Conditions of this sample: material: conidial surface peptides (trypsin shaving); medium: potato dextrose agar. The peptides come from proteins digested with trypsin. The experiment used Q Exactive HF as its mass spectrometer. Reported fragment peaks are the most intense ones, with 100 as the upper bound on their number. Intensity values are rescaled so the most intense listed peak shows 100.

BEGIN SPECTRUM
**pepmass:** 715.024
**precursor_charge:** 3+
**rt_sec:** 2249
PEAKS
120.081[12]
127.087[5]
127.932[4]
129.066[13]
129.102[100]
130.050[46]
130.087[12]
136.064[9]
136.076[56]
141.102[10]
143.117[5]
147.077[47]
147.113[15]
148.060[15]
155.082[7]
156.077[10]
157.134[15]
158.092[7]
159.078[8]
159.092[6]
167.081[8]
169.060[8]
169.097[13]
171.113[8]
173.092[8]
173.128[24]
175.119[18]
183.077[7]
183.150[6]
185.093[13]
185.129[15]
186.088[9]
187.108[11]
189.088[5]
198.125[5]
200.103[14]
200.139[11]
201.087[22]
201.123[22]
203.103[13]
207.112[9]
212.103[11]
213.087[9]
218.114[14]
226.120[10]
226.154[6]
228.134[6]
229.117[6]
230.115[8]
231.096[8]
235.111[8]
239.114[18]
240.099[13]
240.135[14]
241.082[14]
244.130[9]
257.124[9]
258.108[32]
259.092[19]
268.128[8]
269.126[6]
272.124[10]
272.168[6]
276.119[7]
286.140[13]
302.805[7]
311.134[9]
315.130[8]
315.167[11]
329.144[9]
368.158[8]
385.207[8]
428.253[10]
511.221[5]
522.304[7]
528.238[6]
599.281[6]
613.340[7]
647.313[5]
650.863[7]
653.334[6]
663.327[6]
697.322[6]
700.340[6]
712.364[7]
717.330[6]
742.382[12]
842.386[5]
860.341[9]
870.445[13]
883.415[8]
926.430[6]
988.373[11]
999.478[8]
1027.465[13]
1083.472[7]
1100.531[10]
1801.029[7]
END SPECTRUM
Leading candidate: AKDLSLNATETEQERPAAAQ [almost certain]
Mods: none | Bonds covered: 10 of 19 | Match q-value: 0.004 | Precursor neutral mass: 2142.050 Da | Termini: one end was not made by the enzyme | Residues whose order the peaks leave open: A1-K2, S5-E10, R15-A18
Fragment annotation: 147.08: y1; 130.05: y1-NH3; 201.09: y2-NH3; 218.11: y2; 200.10: y2-H2O; 129.07: y1-H2O; 870.45: y8; 742.38: y7; 315.17: b3; 200.14: b2; 428.25: b4; 1100.53: y10; 272.12: y3-NH3; 999.48: y9; 613.34: y6